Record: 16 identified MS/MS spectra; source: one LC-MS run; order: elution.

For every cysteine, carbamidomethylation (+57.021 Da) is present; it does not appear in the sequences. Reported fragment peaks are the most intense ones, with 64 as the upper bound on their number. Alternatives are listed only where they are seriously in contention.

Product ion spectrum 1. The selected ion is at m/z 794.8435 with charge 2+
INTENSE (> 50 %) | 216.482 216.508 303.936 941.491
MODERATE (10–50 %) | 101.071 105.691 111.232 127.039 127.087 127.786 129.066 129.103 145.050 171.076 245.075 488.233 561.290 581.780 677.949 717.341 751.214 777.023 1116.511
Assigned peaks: 488.233 = y4, 941.491 = y8, 245.075 = b2, 129.103 = y1-H2O
Leading candidate: DENCEPVEKPEDK
Chance of being right: 0.90
Mods: only the fixed ones | Order not shown by the fragments: D1-E2, N3-E5, P6-K9, P10-K13

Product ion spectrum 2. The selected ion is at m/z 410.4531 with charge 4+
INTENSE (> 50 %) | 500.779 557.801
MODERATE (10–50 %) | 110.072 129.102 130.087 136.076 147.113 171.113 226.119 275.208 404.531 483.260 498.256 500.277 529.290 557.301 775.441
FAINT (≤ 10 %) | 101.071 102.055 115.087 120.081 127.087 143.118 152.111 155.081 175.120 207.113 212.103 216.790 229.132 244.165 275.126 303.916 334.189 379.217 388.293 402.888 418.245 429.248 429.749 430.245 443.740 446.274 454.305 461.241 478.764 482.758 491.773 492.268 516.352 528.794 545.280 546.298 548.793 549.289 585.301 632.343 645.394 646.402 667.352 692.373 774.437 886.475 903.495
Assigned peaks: 147.113 = y1, 244.165 = y2, 454.305 = y4, 446.274 = y8(2+), 402.888 = y11(3+), 129.102 = y1-H2O, 130.087 = y1-NH3, 102.055 = E immonium, 110.072 = H immonium
Leading candidate: NSCAAEDKATHPLPK
Chance of being right: 0.90
Mods: only the fixed ones | Order not shown by the fragments: N1-A4, A5-D7, K8-H11, P12-L13

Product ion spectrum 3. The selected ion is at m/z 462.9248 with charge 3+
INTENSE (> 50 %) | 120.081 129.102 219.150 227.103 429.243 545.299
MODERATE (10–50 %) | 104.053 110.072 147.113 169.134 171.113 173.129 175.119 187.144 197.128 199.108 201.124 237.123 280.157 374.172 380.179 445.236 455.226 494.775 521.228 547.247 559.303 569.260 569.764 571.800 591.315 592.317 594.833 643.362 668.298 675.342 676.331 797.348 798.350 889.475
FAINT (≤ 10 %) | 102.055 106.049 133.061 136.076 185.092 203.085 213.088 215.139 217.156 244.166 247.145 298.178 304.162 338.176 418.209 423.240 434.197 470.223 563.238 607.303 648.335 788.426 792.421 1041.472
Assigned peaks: 175.119 = y1, 304.162 = y2, 418.209 = y3, 547.247 = y4, 675.342 = y5, 338.176 = y5(2+), 788.426 = y6, 889.475 = y7, 445.236 = y7(2+), 494.775 = y8(2+), 545.299 = y9(2+), 594.833 = y10(2+), 643.362 = y11(2+), 429.243 = y11(3+), 199.108 = b2, 298.178 = b3, 171.113 = a2, 102.055 = E immonium
Leading candidate: TPVTVTLKENER
Chance of being right: 0.99
Mods: none | Order not shown by the fragments: none
Further peaks fit a co-eluting peptide: FVPDKEFSGSDR (3+), giving 247.145 = b2, 434.197 = y4, 521.228 = y5, 668.298 = y6, 797.348 = y7

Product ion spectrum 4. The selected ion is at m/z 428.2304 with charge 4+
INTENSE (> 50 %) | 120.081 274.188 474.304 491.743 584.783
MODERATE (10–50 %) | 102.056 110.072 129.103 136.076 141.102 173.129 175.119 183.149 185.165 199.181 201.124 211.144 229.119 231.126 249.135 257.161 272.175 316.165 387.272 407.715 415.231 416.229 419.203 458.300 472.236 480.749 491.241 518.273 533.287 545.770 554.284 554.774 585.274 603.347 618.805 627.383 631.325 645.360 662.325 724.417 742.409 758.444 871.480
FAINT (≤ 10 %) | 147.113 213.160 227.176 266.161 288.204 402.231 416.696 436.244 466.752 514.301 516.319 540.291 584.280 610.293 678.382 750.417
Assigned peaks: 175.119 = y1, 274.188 = y2, 387.272 = y3, 474.304 = y4, 603.347 = y5, 750.417 = y6, 266.161 = b2, 416.229 = b7(2+), 480.749 = b8(2+), 554.284 = b9(2+), 618.805 = b10(2+), 662.325 = b11(2+), 257.161 = y2-NH3, 249.135 = b2-NH3, 407.715 = b7-NH3(2+), 472.236 = b8-NH3(2+), 545.770 = b9-NH3(2+), 610.293 = b10-NH3(2+), 102.056 = E immonium, 110.072 = H immonium, 120.081 = F immonium
Leading candidate: KHVELSHEFESLVR
Chance of being right: 0.99
Mods: none | Order not shown by the fragments: K1-H2, V3-H7

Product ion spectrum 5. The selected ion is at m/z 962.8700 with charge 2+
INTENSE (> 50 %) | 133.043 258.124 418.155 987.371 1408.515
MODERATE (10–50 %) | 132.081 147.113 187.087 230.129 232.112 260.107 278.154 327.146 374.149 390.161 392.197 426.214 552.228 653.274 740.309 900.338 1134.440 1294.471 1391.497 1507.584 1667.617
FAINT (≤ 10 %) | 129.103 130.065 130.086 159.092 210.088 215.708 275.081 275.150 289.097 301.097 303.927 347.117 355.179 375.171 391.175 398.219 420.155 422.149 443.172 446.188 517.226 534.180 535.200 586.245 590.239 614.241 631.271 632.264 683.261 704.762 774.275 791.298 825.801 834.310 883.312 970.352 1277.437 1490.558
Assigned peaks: 147.113 = y1, 278.154 = y2, 392.197 = y3, 552.228 = y4, 653.274 = y5, 740.309 = y6, 900.338 = y7, 987.371 = y8, 1134.440 = y9, 1294.471 = y10, 1408.515 = y11, 704.762 = y11(2+), 1507.584 = y12, 1667.617 = y13, 834.310 = y13(2+), 258.124 = b2, 418.155 = b3, 517.226 = b4, 631.271 = b5, 791.298 = b6, 129.103 = y1-H2O, 130.086 = y1-NH3, 375.171 = y3-NH3, 535.200 = y4-NH3, 883.312 = y7-NH3, 970.352 = y8-NH3, 1277.437 = y10-NH3, 1391.497 = y11-NH3, 1490.558 = y12-NH3, 825.801 = y13-NH3(2+), 614.241 = b5-NH3, 774.275 = b6-NH3, 230.129 = a2, 390.161 = a3, 232.112 = internal-CV-CO, 260.107 = internal-CV, 275.081 = internal-NC, 347.117 = internal-WC, 374.149 = internal-CVN, 422.149 = internal-NCF, 446.188 = internal-WCV, 534.180 = internal-CVNC, 133.043 = C(cam) immonium, 159.092 = W immonium
Leading candidate: AWCVNCFSCSTCNMK
Chance of being right: 0.99
Mods: only the fixed ones | Order not shown by the fragments: A1-W2

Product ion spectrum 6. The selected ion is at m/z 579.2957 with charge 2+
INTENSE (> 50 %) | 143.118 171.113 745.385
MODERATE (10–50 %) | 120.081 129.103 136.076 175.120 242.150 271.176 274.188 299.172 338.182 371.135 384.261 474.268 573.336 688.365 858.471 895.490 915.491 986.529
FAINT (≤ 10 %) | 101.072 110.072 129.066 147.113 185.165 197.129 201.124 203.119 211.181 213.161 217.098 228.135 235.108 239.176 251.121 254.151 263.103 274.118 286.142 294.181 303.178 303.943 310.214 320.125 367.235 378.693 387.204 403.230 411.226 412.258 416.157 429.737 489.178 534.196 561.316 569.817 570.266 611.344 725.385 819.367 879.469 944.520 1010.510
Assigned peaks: 147.113 = y1, 411.226 = y3, 611.344 = y5, 725.385 = y6, 895.490 = y8, 1010.510 = y9, 263.103 = b2, 320.125 = b3, 129.103 = y1-H2O, 235.108 = a2, 120.081 = F immonium, 136.076 = Y immonium
Leading candidate: FDGLNSLTYK
Chance of being right: 0.90
Mods: none | Order not shown by the fragments: S6-L7, T8-Y9
Further peaks fit a co-eluting peptide: GIAGLGDVAEVR (2+), giving 171.113 = b2, 175.120 = y1, 242.150 = b3, 274.188 = y2, 299.172 = b4, 403.230 = y3, 412.258 = b5, 474.268 = y4, 573.336 = y5, 688.365 = y6, 745.385 = y7, 858.471 = y8, 915.491 = y9, 986.529 = y10

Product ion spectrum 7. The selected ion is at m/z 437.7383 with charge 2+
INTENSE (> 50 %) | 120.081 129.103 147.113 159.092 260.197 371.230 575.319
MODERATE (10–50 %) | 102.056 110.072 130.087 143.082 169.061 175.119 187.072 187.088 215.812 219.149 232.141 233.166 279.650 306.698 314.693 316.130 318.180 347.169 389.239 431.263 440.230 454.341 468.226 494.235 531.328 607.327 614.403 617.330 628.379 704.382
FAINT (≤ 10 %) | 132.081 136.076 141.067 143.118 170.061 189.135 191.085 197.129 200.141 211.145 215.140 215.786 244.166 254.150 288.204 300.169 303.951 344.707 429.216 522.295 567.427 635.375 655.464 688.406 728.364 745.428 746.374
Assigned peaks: 147.113 = y1, 260.197 = y2, 389.239 = y3, 575.319 = y4, 688.406 = y5, 344.707 = y5(2+), 745.428 = y6, 187.072 = b2, 728.364 = b6, 129.103 = y1-H2O, 130.087 = y1-NH3, 371.230 = y3-H2O, 279.650 = y4-NH3(2+), 169.061 = b2-H2O, 468.226 = b4-H2O, 102.056 = a1, 300.169 = internal-LW, 316.130 = internal-WE, 429.216 = internal-LWE, 159.092 = W immonium
Leading candidate: EGLWELK
Chance of being right: 0.99
Mods: none | Order not shown by the fragments: none

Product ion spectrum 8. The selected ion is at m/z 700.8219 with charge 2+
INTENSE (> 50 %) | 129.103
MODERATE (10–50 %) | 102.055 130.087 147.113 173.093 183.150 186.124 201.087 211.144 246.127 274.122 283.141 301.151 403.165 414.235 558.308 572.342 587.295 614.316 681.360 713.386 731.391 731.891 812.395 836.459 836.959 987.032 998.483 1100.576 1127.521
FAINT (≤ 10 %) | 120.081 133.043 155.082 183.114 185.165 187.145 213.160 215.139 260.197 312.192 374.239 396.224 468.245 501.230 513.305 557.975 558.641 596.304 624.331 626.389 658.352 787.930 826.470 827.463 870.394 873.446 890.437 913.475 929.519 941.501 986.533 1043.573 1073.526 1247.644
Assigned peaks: 147.113 = y1, 468.245 = y4, 624.331 = y6, 681.360 = y7, 812.395 = y8, 998.483 = y9, 1127.521 = y10, 274.122 = b2, 403.165 = b3, 129.103 = y1-H2O, 130.087 = y1-NH3, 133.043 = a1, 246.127 = a2, 102.055 = E immonium
Leading candidate: CIEWMGGVGYTK
Chance of being right: 0.99
Mods: only the fixed ones | Order not shown by the fragments: C1-I2, G7-V8, G9-T11

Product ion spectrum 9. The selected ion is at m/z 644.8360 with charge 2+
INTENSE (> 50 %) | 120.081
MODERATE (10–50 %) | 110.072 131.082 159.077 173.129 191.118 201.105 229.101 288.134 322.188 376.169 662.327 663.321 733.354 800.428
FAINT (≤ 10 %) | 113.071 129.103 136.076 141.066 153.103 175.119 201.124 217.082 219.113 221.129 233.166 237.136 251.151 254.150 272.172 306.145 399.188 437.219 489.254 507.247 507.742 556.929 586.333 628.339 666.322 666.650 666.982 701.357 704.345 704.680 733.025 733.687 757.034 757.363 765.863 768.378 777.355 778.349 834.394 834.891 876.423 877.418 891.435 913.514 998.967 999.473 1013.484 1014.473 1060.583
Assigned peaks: 701.357 = y5, 800.428 = y6, 913.514 = y7, 376.169 = b3, 489.254 = b4, 129.103 = y1-H2O, 110.072 = H immonium
Leading candidate: KSCIVHRM[Oxidation]NK
Chance of being right: 0.90
Mods: oxidation on M8 | Order not shown by the fragments: K1-C3, H6-K10

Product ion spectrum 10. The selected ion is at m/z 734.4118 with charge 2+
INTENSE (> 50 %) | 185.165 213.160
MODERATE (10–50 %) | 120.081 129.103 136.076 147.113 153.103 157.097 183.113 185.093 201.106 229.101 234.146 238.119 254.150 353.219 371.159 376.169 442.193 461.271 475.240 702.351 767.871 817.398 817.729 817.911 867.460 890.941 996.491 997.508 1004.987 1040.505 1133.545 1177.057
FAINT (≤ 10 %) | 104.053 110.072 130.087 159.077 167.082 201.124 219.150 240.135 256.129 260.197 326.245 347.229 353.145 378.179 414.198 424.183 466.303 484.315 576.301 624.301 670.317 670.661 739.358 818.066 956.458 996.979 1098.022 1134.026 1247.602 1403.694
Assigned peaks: 147.113 = y1, 234.146 = y2, 347.229 = y3, 129.103 = y1-H2O, 130.087 = y1-NH3, 120.081 = F immonium
Leading candidate: KTIQFDFQILSK
Chance of being right: 0.90
Mods: none | Order not shown by the fragments: K1-I9
Further peaks fit a co-eluting peptide: VIISAPSADAPMFVMGVNHEKYDNSLK (4+), giving 213.160 = b2, 260.197 = y2, 326.245 = b3, 461.271 = y4, 484.315 = b5, 576.301 = y5, 739.358 = y6, 867.460 = y7, 1247.602 = y10, 1403.694 = y12

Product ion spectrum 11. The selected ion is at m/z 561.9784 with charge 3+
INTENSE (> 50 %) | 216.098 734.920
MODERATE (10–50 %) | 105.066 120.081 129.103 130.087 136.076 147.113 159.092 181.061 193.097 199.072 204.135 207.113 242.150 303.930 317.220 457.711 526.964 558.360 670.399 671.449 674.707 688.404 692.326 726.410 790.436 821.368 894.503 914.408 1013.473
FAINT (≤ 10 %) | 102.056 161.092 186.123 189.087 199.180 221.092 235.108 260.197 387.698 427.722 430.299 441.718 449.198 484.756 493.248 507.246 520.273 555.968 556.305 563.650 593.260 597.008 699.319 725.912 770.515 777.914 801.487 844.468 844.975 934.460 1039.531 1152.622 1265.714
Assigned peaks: 147.113 = y1, 204.135 = y2, 317.220 = y3, 430.299 = y4, 558.360 = y6, 671.449 = y7, 770.515 = y8, 670.399 = y13(2+), 734.920 = y14(2+), 216.098 = b2, 914.408 = b8, 457.711 = b8(2+), 507.246 = b9(2+), 129.103 = y1-H2O, 130.087 = y1-NH3, 186.123 = y2-H2O, 725.912 = y14-H2O(2+), 726.410 = y14-NH3(2+), 790.436 = y15-NH3(2+), 199.072 = b2-NH3, 449.198 = b8-NH3(2+), 556.305 = parent-NH3(3+), 242.150 = internal-IGA, 102.056 = E immonium
Leading candidate: SQEGRPMQVIGALIGK
Chance of being right: 0.99
Mods: none | Order not shown by the fragments: S1-Q2, G4-Q8, G11-A12

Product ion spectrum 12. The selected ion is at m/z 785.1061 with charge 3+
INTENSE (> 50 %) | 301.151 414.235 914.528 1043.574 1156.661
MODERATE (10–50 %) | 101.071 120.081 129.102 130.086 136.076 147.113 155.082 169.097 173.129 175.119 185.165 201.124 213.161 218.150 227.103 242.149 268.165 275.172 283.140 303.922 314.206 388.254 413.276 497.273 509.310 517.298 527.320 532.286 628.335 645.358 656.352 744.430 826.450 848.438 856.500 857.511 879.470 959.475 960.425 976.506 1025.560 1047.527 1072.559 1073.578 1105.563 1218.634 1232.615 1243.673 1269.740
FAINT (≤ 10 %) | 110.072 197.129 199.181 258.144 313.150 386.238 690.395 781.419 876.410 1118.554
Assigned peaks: 147.113 = y1, 218.150 = y2, 848.438 = y8, 976.506 = y9, 1047.527 = y10, 1232.615 = y12, 201.124 = b2, 314.206 = b3, 413.276 = b4, 129.102 = y1-H2O, 130.086 = y1-NH3, 527.320 = y5-H2O, 959.475 = y9-NH3, 173.129 = a2, 313.150 = internal-PNT, 497.273 = internal-PNTLA, 101.071 = Q immonium
Leading candidate: SLLVIPNTLAVNAAQDSTDLVAK
Chance of being right: 0.90
Mods: none | Order not shown by the fragments: S1-L2, I5-V11, N12-A13, D16-V21

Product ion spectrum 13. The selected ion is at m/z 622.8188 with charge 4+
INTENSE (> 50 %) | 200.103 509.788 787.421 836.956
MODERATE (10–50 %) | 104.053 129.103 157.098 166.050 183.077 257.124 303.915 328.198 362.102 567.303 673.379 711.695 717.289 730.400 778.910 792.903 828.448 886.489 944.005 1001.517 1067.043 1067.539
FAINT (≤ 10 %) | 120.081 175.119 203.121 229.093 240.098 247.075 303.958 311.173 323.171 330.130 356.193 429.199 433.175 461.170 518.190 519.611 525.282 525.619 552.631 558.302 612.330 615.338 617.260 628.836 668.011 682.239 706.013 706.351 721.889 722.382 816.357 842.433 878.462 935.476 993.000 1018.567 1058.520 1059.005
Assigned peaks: 175.119 = y1, 612.330 = y5, 1018.567 = y8, 509.788 = y8(2+), 567.303 = y9(2+), 673.379 = y11(2+), 730.400 = y12(2+), 787.421 = y13(2+), 525.282 = y13(3+), 836.956 = y14(2+), 558.302 = y14(3+), 886.489 = y15(2+), 944.005 = y16(2+), 1001.517 = y17(2+), 668.011 = y17(3+), 1067.043 = y18(2+), 711.695 = y18(3+), 200.103 = b2, 257.124 = b3, 356.193 = b4, 717.289 = b7, 816.357 = b8, 721.889 = y12-NH3(2+), 778.910 = y13-NH3(2+), 828.448 = y14-NH3(2+), 993.000 = y17-NH3(2+), 1058.520 = y18-NH3(2+), 183.077 = b2-NH3, 240.098 = b3-NH3, 328.198 = a4, 129.103 = internal-GV-CO, 157.098 = internal-GV, 229.093 = internal-NN, 247.075 = internal-MD, 330.130 = internal-DDV, 362.102 = internal-MDD, 429.199 = internal-DDVV, 461.170 = internal-VMDD, 104.053 = M immonium, 525.619 = y13(3+)+i, 1067.539 = y18(2+)+i
Leading candidate: AQGVMDDVVNNVIDHIRPGPWR
Chance of being right: 0.99
Mods: none | Order not shown by the fragments: A1-Q2, V12-I13, H15-R17, P18-W21

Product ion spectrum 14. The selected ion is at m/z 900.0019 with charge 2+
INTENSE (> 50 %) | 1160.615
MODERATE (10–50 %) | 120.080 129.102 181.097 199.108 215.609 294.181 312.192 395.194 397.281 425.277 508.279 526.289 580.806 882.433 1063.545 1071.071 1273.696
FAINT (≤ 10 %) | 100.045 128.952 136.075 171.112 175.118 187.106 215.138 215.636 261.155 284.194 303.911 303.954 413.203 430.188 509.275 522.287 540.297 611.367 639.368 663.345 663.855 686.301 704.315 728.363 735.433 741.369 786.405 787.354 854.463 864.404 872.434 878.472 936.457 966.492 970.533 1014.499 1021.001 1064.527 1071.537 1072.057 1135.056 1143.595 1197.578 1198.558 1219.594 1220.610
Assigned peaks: 966.492 = y9, 1063.545 = y10, 1160.615 = y11, 580.806 = y11(2+), 1273.696 = y12, 413.203 = b4, 526.289 = b5, 639.368 = b6, 129.102 = y1-H2O, 1143.595 = y11-NH3, 395.194 = b4-H2O, 508.279 = b5-H2O, 187.106 = a2, 294.181 = internal-PTI-H2O, 312.192 = internal-PTI, 425.277 = internal-PTIL, 120.080 = F immonium
Leading candidate: DVPTILPPGFTIGAICK
Chance of being right: 0.90
Mods: only the fixed ones | Order not shown by the fragments: D1-T4, G9-K17

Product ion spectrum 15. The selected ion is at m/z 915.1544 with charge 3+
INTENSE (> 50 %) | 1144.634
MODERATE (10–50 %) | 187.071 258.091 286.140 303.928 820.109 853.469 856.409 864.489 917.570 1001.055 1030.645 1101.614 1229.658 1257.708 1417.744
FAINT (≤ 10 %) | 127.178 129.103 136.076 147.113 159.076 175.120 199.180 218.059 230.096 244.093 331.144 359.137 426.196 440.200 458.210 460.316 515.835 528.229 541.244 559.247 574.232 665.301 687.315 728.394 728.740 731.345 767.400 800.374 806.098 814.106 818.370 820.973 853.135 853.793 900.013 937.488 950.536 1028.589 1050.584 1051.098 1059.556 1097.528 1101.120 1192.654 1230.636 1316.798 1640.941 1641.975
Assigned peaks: 147.113 = y1, 460.316 = y4, 917.570 = y8, 1030.645 = y9, 515.835 = y9(2+), 1640.941 = y15, 820.973 = y15(2+), 864.489 = y16(2+), 900.013 = y17(2+), 950.536 = y18(2+), 1001.055 = y19(2+), 1050.584 = y20(2+), 1101.120 = y21(2+), 1229.658 = y23(2+), 820.109 = y23(3+), 853.135 = y24(3+), 187.071 = b2, 286.140 = b3, 129.103 = y1-H2O, 159.076 = a2, 359.137 = internal-PCT, 458.210 = internal-VPCT, 853.469 = y24(3+)+i, 1101.614 = y21(2+)+i
Leading candidate: GEVPCTVTTASPLDDAVLSELKTVLK
Chance of being right: 0.99
Mods: only the fixed ones | Order not shown by the fragments: G1-E2, P4-C5, P12-V17, S19-K22, T23-L25

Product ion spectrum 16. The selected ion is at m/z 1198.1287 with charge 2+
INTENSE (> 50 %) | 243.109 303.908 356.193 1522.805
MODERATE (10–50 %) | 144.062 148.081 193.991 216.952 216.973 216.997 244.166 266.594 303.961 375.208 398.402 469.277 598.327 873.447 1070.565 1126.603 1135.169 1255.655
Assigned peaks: 244.166 = y2, 375.208 = y3, 1126.603 = y9, 1255.655 = y10, 1522.805 = y13, 243.109 = b2, 356.193 = b3, 469.277 = b4, 598.327 = b5, 873.447 = b7
Leading candidate: NQLLEQFPGIEPWLNQIMPK
Chance of being right: 0.90
Mods: none | Order not shown by the fragments: N1-Q2, Q6-F7, P8-I10, P12-I17, P19-K20

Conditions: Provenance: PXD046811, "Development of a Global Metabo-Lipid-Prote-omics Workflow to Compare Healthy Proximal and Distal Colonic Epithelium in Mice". Source organism: Mus musculus. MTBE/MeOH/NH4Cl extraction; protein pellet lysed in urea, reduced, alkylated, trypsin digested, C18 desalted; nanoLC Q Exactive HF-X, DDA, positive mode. Conditions of this sample: genotype: wild type; health: healthy. Peptides were produced with trypsin as the protease. Acquisition details: instrument Q Exactive HF-X, fragmentation HCD.